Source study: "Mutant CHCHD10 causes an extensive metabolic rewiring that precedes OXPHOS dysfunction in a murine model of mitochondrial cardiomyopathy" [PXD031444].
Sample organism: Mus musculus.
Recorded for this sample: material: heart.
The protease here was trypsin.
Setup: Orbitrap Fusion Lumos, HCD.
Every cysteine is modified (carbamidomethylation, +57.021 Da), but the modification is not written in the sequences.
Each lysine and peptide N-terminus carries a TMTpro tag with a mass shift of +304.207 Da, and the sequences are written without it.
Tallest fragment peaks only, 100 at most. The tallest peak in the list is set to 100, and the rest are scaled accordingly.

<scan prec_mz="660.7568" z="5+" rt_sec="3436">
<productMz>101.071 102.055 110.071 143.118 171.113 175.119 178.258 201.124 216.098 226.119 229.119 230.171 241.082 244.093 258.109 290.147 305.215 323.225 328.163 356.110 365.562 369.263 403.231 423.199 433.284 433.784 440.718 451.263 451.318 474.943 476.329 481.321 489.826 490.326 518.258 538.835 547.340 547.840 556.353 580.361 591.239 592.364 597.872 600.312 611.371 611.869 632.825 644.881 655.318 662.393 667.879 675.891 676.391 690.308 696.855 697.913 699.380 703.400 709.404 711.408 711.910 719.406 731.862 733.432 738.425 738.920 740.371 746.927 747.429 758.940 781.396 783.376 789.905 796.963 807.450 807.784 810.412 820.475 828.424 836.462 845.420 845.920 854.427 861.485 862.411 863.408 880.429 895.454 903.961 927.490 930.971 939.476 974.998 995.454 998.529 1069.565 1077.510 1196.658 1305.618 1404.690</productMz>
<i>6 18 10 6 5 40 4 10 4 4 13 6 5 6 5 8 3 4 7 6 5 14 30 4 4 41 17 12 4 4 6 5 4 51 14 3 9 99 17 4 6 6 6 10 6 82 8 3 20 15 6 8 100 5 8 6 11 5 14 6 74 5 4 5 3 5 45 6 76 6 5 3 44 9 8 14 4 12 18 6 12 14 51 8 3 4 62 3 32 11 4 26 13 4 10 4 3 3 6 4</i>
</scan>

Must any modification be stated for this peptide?
None.

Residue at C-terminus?
That is arginine (R).

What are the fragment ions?
* 175.119 = y1 +R
* 290.147 = y2 +D
* 403.231 = y3 +L
* 518.258 = y4 +D
* 655.318 = y5 +H
* 328.163 = y5^2+
* 783.376 = y6 +Q
* 880.429 = y7 +P
* 440.718 = y7^2+
* 995.454 = y8 +D
* 632.825 = y10^2+ +LR
* 696.855 = y11^2+ +Q
* 740.371 = y12^2+ +S
* 789.905 = y13^2+ +V
* 854.427 = y14^2+ +E
* 903.961 = y15^2+ +V
* 939.476 = y16^2+ +A
* 974.998 = y17^2+ +A
* 369.263 = b1^2+ +K
* 433.784 = b2^2+ +E
* 490.326 = b3^2+ +I
* 547.840 = b4^2+ +D
* 611.869 = b5^2+ +Q
* 676.391 = b6^2+ +E
* 711.910 = b7^2+ +A
* 747.429 = b8^2+ +A
* 796.963 = b9^2+ +V
* 861.485 = b10^2+ +E
* 807.450 = b16^3+
* 862.411 = y7-H2O
* 863.408 = y7-NH3
* 731.862 = y12-NH3^2+
* 781.396 = y13-NH3^2+
* 845.420 = y14-H2O^2+
* 845.920 = y14-NH3^2+
* 895.454 = y15-NH3^2+
* 930.971 = y16-NH3^2+
* 481.321 = b3-H2O^2+
* 538.835 = b4-H2O^2+
* 667.879 = b6-NH3^2+
* 703.400 = b7-NH3^2+
* 738.425 = b8-H2O^2+
* 738.920 = b8-NH3^2+
* 143.118 = internal-AV-CO
* 171.113 = internal-AV
* 201.124 = internal-ID-CO
* 216.098 = internal-SQ
* 226.119 = internal-PQ
* 229.119 = internal-ID
* 244.093 = internal-DQ
* 258.109 = internal-QE
* 101.071 = immonium Q
* 102.055 = immonium E
* 110.071 = immonium H
* 305.215 = cleaved tag
* 807.784 = b16^3+ 13C

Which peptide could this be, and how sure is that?
KEIDQEAAVEVSQLRDPQHDLDR (confidence 99%)

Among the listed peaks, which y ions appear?
y1, y2, y3, y4, y5, y6, y7, y8, y10, y11, y12, y13, y14, y15, y16 and y17.

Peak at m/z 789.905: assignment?
That peak, m/z 789.905, is y13^2+: the last 13 residues (VSQLRDPQHDLDR), charge 2+.